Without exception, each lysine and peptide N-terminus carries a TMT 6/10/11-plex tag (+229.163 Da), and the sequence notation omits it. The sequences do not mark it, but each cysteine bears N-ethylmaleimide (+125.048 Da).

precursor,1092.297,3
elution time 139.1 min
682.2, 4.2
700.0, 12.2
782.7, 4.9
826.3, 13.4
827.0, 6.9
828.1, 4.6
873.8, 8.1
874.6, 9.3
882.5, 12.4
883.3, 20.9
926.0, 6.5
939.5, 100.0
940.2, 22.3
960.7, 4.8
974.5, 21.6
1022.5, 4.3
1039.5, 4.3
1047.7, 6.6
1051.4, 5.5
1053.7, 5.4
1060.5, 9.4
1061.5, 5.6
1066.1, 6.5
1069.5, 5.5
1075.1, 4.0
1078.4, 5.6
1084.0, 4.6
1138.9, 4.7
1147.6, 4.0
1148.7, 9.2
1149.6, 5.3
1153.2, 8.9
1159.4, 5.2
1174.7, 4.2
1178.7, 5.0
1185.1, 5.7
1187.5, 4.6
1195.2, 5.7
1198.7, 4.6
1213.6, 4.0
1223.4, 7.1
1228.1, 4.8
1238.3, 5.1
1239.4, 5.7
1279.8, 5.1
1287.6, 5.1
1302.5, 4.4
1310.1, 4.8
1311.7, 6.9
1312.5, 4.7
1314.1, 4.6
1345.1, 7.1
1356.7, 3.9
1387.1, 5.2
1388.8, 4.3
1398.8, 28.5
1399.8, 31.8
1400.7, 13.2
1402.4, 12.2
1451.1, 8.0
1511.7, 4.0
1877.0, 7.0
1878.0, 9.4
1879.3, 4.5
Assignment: SNFSKPELMASLLPQLTGAENVLK (0.90)
Theoretical neutral mass: 3273.8615 Da
Bond coverage: 5 of 23
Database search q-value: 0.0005
Source protein: Nck-associated protein 1-like (Nckap1l, Q8K1X4)
Order not shown by the fragments: S1-K5, P6-S11, P14-L16, T17-K24
Peak labels:
mz,ion
1060.5,y8
1398.8,y11
700.0,y11^2
1511.7,y12
1022.5,b5
826.3,b11^2
882.5,b12^2
1877.0,b13
939.5,b13^2
873.8,b12-H2O^2
883.3,y15-H2O^2 or y15-NH3^2
1061.5,y8 iso1
1878.0,b13 iso1

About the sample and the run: Source organism: Mus musculus. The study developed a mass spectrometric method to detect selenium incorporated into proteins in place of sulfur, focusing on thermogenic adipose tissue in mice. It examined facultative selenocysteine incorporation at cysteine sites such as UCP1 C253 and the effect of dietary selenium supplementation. The sample was digested using trypsin. The instrument in this experiment was LTQ Orbitrap Velos; ions were fragmented by CID. MS2 resolution: low (0.5 m/z tolerance).